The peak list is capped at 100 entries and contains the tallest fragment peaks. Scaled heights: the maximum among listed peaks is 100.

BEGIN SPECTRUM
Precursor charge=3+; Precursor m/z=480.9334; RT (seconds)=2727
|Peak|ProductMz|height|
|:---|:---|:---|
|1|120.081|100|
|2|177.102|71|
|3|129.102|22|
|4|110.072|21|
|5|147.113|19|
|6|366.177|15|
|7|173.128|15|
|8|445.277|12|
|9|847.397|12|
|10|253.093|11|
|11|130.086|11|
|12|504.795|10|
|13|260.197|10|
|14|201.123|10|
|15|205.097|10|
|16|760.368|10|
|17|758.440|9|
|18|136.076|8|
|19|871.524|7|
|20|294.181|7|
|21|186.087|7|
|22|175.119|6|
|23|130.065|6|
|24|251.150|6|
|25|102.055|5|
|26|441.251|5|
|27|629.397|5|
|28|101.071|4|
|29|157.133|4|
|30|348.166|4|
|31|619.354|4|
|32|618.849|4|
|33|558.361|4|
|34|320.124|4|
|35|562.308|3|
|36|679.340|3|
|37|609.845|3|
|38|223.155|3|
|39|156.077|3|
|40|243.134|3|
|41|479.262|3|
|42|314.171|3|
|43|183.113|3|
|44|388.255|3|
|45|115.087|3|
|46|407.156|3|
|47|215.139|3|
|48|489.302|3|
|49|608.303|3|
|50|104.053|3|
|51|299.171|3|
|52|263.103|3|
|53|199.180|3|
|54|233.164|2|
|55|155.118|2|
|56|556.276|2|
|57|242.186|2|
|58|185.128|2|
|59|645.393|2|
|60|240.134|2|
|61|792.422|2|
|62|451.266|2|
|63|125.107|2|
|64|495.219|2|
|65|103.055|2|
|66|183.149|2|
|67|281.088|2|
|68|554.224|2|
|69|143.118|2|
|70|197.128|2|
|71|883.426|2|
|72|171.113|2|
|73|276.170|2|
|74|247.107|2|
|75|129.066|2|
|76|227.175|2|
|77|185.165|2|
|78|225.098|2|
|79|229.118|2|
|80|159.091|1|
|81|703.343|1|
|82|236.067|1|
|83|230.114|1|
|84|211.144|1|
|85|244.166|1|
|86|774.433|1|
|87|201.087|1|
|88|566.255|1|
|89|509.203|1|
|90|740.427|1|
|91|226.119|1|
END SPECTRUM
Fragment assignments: [(147.113, "y1"), (260.197, "y2"), (388.255, "y3"), (445.277, "y4"), (558.361, "y5"), (629.397, "y6"), (758.440, "y7"), (871.524, "y8"), (504.795, "y9++"), (562.308, "y10++"), (618.849, "y11++"), (205.097, "b2"), (883.426, "b8"), (129.102, "y1-H2O"), (130.086, "y1-NH3"), (242.186, "y2-H2O"), (740.427, "y7-H2O"), (609.845, "y11-H2O++"), (177.102, "a2"), (143.118, "int(IG-CO)"), (157.133, "int(AI-CO)"), (171.113, "int(IG)"), (185.128, "int(AI)"), (186.087, "int(GQ)"), (201.087, "int(EA)"), (201.123, "int(LD-CO)"), (215.139, "int(LE-CO)"), (223.155, "int(HL-CO)"), (225.098, "int(DH-CO)"), (229.118, "int(LD)"), (243.134, "int(LE)"), (251.150, "int(HL)"), (253.093, "int(DH)"), (299.171, "int(IGQ)"), (314.171, "int(LEA)"), (366.177, "int(LDH)"), (479.262, "int(LDHL)"), (495.219, "int(DHLE)"), (101.071, "Imm-Q"), (102.055, "Imm-E"), (110.072, "Imm-H"), (120.081, "Imm-F"), (619.354, "y11++ iso1")]
Top candidate: GFLDHLEAIGQLK (prob. 0.99)
PTMs: none; Precursor mass error: +0.8 ppm; Cleavages seen: 11 of 12; Taxon: Aliivibrio salmonicida; Neutral mass: 1439.778 Da; Order not shown by the fragments: G1-F2

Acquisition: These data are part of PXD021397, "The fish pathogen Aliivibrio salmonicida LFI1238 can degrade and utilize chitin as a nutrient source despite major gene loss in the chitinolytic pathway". The sample was prepared from Aliivibrio salmonicida LFI1238. Experimental condition: strain: LFI1238; medium: minimal medium with 1% beta-chitin as sole carbon source; time: mid-exponential phase. The digesting enzyme was trypsin. Tandem mass spectra were obtained on Q Exactive by means of HCD fragmentation.